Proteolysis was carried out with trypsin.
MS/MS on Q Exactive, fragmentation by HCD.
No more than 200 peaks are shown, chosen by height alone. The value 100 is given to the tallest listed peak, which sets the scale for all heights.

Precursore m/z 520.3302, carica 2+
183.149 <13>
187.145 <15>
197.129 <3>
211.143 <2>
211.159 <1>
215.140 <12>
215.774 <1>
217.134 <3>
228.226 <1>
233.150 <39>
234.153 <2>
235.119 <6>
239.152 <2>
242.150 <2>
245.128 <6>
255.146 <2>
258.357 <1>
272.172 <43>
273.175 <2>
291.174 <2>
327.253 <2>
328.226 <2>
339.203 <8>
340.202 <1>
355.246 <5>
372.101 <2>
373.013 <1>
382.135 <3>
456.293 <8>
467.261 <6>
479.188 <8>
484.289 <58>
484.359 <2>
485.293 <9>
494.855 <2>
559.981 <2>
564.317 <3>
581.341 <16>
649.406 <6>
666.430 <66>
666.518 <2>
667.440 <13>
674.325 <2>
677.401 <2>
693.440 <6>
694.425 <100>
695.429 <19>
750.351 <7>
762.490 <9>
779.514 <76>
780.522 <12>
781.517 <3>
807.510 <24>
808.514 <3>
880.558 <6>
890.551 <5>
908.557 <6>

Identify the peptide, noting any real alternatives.
RVVEPLITL (0.99)

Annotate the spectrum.
183.149: internal-PL-CO; 211.143: internal-PL; 215.140: y2-H2O+; 233.150: y2+; 234.153: y2+ iso1; 239.152: b2-NH3+; 291.174: b5++; 327.253: a3+; 328.226: y3-H2O+; 339.203: b6-NH3++; 355.246: b3+; 456.293: a4+; 467.261: b4-NH3+; 484.289: b4+; 485.293: b4+ iso1; 564.317: b5-NH3+; 581.341: b5+; 666.430: a6+; 677.401: b6-NH3+; 694.425: b6+; 695.429: b6+ iso1; 779.514: a7+; 780.522: a7+ iso1; 807.510: b7+; 808.514: b7+ iso1; 880.558: a8+; 890.551: b8-H2O+; 908.557: b8+

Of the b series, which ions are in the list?
b3, b4, b5, b6, b7 and b8.

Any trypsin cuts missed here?
Cleavage was missed after R1, for a total of 1.